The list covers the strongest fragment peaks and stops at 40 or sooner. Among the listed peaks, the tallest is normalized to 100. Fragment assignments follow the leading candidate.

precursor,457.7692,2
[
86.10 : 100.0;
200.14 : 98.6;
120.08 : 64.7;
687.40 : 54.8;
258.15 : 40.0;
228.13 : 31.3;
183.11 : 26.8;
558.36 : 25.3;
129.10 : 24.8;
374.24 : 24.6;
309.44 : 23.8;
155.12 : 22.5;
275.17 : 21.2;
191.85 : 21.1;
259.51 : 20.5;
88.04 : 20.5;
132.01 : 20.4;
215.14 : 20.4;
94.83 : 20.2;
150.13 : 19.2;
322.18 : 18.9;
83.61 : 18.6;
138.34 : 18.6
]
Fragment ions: imm L/I (86.10); y1-H2O (129.10); a2 (200.14); b2 (228.13); y2-NH3 (258.15); y2 (275.17); y3 (374.24); y5 (558.36); y6 (687.40)
Interpretation: NLEALVQK (95%)
Error: +0.6 ppm
Matched intensity: 56%
Backbone bonds with an ion: 4 of 7
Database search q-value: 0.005

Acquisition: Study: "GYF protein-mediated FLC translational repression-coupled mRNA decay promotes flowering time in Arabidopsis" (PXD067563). Origin (species): Arabidopsis thaliana. Sample conditions: material: seedlings; time: 1 week old; genotype: wild type; treatment: GFP-Trap pull-down; extract: GFP-Trap immunoprecipitate, on-bead digest. The peptides result from digestion with trypsin. Measured on Orbitrap Eclipse (HCD).